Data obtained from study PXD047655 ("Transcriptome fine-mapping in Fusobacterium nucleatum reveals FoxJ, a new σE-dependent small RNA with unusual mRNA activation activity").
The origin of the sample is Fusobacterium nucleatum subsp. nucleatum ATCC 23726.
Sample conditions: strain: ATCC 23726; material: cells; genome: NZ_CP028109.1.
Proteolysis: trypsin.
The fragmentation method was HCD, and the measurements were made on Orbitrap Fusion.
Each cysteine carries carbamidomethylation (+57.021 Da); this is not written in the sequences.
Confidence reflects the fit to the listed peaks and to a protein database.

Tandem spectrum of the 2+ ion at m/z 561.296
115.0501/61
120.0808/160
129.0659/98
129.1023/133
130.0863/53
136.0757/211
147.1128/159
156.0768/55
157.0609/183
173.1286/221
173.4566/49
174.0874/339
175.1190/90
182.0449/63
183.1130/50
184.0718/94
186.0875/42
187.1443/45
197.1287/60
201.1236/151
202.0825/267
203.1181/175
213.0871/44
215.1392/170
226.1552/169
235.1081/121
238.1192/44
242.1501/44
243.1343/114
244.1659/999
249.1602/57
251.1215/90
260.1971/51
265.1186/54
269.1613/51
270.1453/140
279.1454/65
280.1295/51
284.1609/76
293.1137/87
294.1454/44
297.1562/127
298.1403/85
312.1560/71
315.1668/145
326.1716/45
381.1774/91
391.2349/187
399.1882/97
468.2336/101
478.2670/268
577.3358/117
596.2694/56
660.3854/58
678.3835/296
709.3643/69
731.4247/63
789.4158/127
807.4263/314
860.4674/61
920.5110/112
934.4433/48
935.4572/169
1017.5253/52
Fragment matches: [(147.11, "y1 +K"), (244.17, "y2 +P"), (391.23, "y3 +F"), (478.27, "y4 +S"), (577.34, "y5 +V"), (678.38, "y6 +T"), (807.43, "y7 +E"), (920.51, "y8 +L"), (202.08, "b2 +NS"), (315.17, "b3 +L"), (129.10, "y1-H2O"), (130.09, "y1-NH3"), (226.16, "y2-H2O"), (789.42, "y7-H2O"), (184.07, "b2-H2O"), (297.16, "b3-H2O"), (298.14, "b3-NH3"), (174.09, "a2"), (173.13, "int(SL-CO)"), (183.11, "int(SL-H2O)"), (201.12, "int(SL)"), (215.14, "int(LE-CO)"), (235.11, "int(SF)"), (243.13, "int(LE)"), (120.08, "immonium F")]
Ranked matches:
  NSLETVSFPK	99%
Mods: none; Monoisotopic mass: 1120.5764 Da; Matched intensity: 62%; Backbone bonds with an ion: 8 of 9; From protein: Leucine-rich repeat domain-containing protein (HMPREF0397_0753, D5RC18); Residues: 148-157; Protein's organism: Fusobacterium nucleatum; Observed mass: 1120.577 Da; Order not fixed by the main ion series: N1-S2